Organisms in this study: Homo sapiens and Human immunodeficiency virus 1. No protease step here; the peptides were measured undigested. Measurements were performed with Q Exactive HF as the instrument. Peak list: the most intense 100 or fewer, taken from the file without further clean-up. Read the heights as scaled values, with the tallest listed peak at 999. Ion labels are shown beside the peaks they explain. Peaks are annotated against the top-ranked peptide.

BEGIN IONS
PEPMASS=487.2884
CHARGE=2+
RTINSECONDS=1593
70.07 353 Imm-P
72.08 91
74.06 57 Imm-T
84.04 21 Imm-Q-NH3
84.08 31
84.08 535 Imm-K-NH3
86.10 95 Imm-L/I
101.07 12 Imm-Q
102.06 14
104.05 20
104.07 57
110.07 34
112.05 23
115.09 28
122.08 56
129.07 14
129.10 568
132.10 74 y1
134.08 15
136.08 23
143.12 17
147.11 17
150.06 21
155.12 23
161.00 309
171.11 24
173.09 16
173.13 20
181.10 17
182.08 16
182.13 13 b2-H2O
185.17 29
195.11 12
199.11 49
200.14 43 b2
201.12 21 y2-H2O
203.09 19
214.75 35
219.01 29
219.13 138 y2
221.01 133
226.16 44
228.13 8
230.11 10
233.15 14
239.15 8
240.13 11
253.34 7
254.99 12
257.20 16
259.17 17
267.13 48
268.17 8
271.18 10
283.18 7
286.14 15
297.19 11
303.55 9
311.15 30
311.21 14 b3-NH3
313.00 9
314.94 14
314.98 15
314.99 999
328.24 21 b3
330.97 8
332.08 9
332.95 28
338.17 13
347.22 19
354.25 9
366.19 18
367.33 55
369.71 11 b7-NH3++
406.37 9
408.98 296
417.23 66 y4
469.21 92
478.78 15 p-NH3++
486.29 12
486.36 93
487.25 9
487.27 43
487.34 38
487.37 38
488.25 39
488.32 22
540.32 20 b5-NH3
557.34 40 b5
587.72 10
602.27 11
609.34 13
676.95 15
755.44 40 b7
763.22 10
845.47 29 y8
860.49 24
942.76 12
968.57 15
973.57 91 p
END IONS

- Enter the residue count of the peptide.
  Residue count: 9.

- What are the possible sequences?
  KAKTQPTSL
Reliability: very strong, 99%